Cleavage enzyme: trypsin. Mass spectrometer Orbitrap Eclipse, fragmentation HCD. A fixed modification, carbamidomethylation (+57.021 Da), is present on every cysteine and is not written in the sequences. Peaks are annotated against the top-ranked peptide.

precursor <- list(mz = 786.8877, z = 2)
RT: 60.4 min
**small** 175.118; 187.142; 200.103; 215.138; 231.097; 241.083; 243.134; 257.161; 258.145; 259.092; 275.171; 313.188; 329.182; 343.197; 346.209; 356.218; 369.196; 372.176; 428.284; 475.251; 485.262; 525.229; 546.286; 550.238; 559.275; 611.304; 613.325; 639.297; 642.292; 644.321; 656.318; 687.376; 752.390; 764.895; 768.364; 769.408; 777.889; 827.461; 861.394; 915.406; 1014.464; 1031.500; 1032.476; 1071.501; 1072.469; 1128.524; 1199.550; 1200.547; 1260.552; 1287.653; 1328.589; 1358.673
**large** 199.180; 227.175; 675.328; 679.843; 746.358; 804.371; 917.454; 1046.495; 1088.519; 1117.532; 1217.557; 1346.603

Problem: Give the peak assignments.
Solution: 275.17 y2 +QK, 346.21 y3 +A, 475.25 y4 +E, 546.29 y5 +A, 675.33 y6 +E, 804.37 y7 +E, 917.45 y8 +I, 1031.50 y9 +N, 1088.52 y10 +G, 1217.56 y11 +E, 1346.60 y12 +E, 227.18 b2 +LL, 356.22 b3 +E, 485.26 b4 +E, 656.32 b6 +GN, 769.41 b7 +I, 257.16 y2-H2O, 258.15 y2-NH3, 329.18 y3-NH3, 1014.46 y9-NH3, 1071.50 y10-NH3, 1199.55 y11-H2O, 1200.55 y11-NH3, 1328.59 y12-H2O, 639.30 b6-NH3, 752.39 b7-NH3, 199.18 a2, 777.89 precursor-H2O++, 200.10 int(AQ), 215.14 int(LE-CO), 231.10 int(EE-CO), 241.08 int(EE-H2O), 243.13 int(LE), 259.09 int(EE), 372.18 int(LEE)

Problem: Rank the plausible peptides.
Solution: LLEEGNIEEAEAQK (99%)

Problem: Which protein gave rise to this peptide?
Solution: Oxysterol-binding protein (Osbpl3, A0A8C2MEM6), residues 815 to 828.

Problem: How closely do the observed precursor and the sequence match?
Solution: m/z calculated: 786.8912. Resulting error: -4.5 ppm.